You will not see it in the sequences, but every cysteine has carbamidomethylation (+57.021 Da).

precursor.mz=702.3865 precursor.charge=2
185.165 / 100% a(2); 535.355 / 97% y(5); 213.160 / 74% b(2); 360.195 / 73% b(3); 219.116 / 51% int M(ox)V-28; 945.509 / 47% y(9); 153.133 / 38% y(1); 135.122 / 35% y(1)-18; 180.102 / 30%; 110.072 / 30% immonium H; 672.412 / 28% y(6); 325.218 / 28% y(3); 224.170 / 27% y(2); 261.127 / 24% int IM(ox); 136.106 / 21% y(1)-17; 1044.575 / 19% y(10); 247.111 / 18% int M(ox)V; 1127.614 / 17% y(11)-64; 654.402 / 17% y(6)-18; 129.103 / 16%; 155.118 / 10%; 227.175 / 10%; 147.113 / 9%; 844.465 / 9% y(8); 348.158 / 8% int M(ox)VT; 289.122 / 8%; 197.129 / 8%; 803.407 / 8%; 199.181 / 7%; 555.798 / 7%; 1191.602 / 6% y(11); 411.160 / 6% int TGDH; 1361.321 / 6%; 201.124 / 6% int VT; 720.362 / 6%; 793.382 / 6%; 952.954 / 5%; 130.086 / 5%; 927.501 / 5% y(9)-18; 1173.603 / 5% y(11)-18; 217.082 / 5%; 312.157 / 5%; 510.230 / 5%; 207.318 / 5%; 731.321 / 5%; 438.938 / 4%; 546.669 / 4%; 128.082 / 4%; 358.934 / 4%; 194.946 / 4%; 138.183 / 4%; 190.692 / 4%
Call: VIM(ox)VTGDHPITAK(+6) [99%]
Elemental formula: C55[13C]6H104N16O19S | Monoisotopic mass: 1402.7586 Da | Precursor mass error: -0.1 ppm | Explained intensity: 80% | Precursor neutral mass: 1402.758 Da

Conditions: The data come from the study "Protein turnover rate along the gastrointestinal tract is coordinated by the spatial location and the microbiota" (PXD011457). The sample was prepared from Mus musculus. Experimental condition: treatment: germ-free. Protein cleavage by trypsin. The data were collected using HCD fragmentation.